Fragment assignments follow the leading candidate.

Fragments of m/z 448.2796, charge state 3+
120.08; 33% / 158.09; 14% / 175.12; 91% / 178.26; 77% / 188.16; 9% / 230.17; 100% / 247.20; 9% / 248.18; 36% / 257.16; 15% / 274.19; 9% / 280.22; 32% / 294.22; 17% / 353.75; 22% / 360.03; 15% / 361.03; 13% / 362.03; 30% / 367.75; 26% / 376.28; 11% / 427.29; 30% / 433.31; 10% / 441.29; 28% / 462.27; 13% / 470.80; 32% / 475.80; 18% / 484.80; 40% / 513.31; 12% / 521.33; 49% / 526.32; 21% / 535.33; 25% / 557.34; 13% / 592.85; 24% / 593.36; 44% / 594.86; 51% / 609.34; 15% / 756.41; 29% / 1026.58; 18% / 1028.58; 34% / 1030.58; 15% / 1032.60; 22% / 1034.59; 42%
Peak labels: 230.17: whole tag, 175.12: y(1), 484.80: b(4)++, 120.08: F immonium, 756.41: y(6), 441.29: b(3)++, 367.75: b(2)++, 535.33: b(5)++, 526.32: b(5)-H2O++, 475.80: b(4)-H2O++, 294.22: b(1)++, 257.16: y(2)-NH3, 609.34: y(5), 158.09: y(1)-NH3, 462.27: y(4), 274.19: y(2)
Proposed sequence: (tmt)-K(tmt)FFSTVR (prob. 0.99)
Modifications: a TMT 6/10/11-plex tag on the N-terminus and a TMT 6/10/11-plex tag on K1
Molecular formula: C58[13C]8H105N13[15N]2O14
Theoretical neutral mass: 1341.8175 Da
Matched intensity: 43%
Backbone bonds with an ion: 6 of 6
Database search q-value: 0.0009
Precursor neutral mass: 1341.817 Da

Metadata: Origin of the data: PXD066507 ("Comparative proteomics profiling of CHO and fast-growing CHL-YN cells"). Source species: Cricetulus griseus. Experimental condition: tmt channels: CHO-K1-IgG cells, CHL-YN-IgG cells, lung tissue (triplicates); fraction: 23. The protease here was trypsin. Mass spectrometer: Orbitrap Fusion Lumos. Fragmentation method: HCD.